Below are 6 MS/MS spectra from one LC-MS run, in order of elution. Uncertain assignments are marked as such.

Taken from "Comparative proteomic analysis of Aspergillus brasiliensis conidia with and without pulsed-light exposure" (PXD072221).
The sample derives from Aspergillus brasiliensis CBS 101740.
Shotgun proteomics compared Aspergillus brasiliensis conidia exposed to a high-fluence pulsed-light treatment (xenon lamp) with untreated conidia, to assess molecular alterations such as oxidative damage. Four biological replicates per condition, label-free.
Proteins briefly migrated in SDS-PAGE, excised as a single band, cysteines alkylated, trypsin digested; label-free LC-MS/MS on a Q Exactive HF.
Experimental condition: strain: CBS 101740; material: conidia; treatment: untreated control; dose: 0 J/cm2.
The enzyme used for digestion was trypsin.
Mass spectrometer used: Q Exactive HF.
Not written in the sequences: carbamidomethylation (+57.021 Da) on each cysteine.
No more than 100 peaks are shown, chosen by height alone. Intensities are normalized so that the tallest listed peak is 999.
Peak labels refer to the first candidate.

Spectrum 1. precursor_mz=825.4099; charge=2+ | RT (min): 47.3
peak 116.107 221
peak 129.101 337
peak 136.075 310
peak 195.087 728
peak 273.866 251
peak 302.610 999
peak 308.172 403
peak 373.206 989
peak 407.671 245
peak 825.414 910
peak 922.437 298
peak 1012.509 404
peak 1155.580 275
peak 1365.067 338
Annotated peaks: 373.206 is y3 | 1155.580 is y10 | 195.087 is b2 | 308.172 is b3 | 1012.509 is b9 | 129.101 is y1-18 | 136.075 is imm. Y
Proposed sequence: HGIWGYAQVYTPEK via the M+1 peak
Confidence in the match: high
Share of listed intensity explained: 51% | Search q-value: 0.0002

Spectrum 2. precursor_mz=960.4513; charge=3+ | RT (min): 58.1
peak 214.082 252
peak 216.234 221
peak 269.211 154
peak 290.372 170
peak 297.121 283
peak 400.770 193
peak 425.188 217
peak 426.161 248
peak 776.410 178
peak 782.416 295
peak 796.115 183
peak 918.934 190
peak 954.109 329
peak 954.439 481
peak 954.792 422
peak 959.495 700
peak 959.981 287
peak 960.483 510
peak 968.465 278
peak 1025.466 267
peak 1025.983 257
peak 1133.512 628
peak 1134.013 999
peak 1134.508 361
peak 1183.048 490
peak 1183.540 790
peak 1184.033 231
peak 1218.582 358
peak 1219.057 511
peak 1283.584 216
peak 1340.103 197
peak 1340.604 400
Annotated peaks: 1025.466 is y17^2+ | 1133.512 is y19^2+ | 1183.048 is y20^2+ | 1218.582 is y21^2+ | 1340.103 is y23^2+ | 297.121 is b3-17 | 426.161 is b4-17 | 954.109 is parent-18^3+ | 954.439 is parent-18^3+ iso1 | 1134.013 is y19^2+ iso1 | 1134.508 is y19^2+ iso2 | 1183.540 is y20^2+ iso1 | 1184.033 is y20^2+ iso2 | 1340.604 is y23^2+ iso1
Proposed sequence: QANEAVTDDVGESERCPVVLEEEFR via the M+1 peak
Confidence in the match: low

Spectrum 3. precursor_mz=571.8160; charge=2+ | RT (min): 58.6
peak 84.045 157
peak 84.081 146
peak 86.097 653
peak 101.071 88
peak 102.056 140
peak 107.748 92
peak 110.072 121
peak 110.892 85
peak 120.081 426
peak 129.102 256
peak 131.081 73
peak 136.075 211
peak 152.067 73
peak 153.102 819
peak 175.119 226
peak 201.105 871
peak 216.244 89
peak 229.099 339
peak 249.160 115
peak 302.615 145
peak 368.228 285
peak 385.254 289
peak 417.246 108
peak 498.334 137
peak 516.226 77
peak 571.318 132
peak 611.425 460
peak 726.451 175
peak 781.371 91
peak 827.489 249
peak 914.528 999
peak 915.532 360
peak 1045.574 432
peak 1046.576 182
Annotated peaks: 175.119 is y1 | 385.254 is y3 | 498.334 is y4 | 611.425 is y5 | 726.451 is y6 | 827.489 is y7 | 914.528 is y8 | 1045.574 is y9 | 229.099 is b2 | 368.228 is y3-17 | 201.105 is a2 | 86.097 is imm. L/I | 915.532 is y8 iso1 | 1046.576 is y9 iso1
Proposed sequence: PMSTDLLPIR
Confidence in the match: very high
Share of listed intensity explained: 62% | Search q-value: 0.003

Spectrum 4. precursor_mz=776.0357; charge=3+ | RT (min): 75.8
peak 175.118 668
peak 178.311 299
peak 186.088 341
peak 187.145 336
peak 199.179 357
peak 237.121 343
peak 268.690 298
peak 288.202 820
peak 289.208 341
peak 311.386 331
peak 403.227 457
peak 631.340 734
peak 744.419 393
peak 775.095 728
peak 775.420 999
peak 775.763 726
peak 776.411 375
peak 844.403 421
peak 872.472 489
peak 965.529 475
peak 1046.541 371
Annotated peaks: 175.118 is y1 | 288.202 is y2 | 403.227 is y3 | 631.340 is y5 | 744.419 is y6 | 872.472 is y7 | 1046.541 is y9 | 187.145 is a2 | 186.088 is AN internal | 289.208 is y2 iso1
Proposed sequence: LTANDYADGSEAASSQLLDDLR via the M+1 peak
Confidence in the match: high
Share of listed intensity explained: 48% | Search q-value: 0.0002

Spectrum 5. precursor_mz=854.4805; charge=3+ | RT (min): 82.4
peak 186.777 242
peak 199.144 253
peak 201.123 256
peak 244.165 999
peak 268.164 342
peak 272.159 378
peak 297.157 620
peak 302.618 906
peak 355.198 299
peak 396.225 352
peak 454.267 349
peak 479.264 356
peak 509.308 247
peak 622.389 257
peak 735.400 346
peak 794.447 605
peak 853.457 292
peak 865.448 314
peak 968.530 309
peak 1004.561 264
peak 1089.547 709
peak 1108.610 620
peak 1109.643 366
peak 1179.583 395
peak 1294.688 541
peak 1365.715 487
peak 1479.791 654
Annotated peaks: 244.165 is y2 | 794.447 is y8 | 1108.610 is y11 | 1294.688 is y12 | 1365.715 is y13 | 272.159 is b3 | 968.530 is b10 | 1004.561 is y10-17 | 355.198 is b4-18 | 454.267 is b5-18 | 201.123 is TV internal | 297.157 is PAQ internal | 396.225 is PAQV internal | 509.308 is PAQVI internal | 622.389 is PAQVIL internal
Proposed sequence: LGTTVTPAQVILAWSQVGGHSVIPK via the M+2 peak
Confidence in the match: high
Share of listed intensity explained: 56% | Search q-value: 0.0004

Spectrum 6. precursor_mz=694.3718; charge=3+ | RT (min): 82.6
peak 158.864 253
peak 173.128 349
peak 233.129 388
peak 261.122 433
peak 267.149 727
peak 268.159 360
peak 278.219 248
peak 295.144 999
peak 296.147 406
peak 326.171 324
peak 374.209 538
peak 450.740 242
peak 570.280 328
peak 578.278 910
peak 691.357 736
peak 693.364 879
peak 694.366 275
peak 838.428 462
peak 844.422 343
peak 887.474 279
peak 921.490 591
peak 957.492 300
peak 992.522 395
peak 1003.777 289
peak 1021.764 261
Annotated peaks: 578.278 is y5 | 691.357 is y6 | 838.428 is y7 | 887.474 is b8 | 374.209 is IPY internal
Proposed sequence: ATIPYIVEGANLFITQDSK via the M+1 peak
Confidence in the match: low